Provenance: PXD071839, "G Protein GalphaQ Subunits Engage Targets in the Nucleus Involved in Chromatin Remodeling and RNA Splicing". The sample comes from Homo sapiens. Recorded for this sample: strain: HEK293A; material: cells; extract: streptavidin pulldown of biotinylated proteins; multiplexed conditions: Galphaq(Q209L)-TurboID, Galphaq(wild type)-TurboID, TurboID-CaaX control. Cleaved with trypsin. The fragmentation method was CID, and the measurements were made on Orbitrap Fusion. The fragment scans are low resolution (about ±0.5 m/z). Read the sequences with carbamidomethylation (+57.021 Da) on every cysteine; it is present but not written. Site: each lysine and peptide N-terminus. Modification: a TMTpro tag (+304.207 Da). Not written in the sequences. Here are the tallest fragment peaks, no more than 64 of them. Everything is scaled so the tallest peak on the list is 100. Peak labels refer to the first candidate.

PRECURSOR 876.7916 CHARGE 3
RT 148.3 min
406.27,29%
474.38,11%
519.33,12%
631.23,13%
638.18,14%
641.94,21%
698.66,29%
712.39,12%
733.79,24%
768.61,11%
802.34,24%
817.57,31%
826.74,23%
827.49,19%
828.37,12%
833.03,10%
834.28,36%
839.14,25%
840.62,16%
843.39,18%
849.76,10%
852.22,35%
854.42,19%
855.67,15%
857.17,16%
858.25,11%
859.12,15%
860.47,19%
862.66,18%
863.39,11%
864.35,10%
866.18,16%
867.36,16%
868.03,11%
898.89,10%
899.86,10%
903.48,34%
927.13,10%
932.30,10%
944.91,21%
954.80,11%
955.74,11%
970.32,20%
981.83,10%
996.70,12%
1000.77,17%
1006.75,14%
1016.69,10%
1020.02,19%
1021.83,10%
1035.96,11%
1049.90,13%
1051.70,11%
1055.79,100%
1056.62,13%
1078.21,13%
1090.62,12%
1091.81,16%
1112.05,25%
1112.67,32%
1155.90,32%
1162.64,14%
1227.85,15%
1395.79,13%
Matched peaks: y4 = 406.27, y5 +I = 519.33, y9 = 903.48, y11 +CV = 1162.64, y20++ = 1090.62, b10 = 1395.79, b13++ +ACV = 863.39, b16++ +GQQ = 1020.02, b17++ +A = 1055.79, b18++ +I = 1112.05, b19++ +S = 1155.90, b21++ +GS = 1227.85
Candidate: GSFINISQMIACVGQQAISGSR
Confidence: 90%
Mass error: +1.7 ppm; Share of listed intensity explained: 27%; Bond coverage: 9 of 21; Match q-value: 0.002; Protein match: DNA-directed RNA polymerase III subunit RPC1 (POLR3A, O14802); Protein positions: 787-808; Residues whose order the peaks leave open: G1-S2, F3-I10, C12-V13, G14-Q16, G20-S21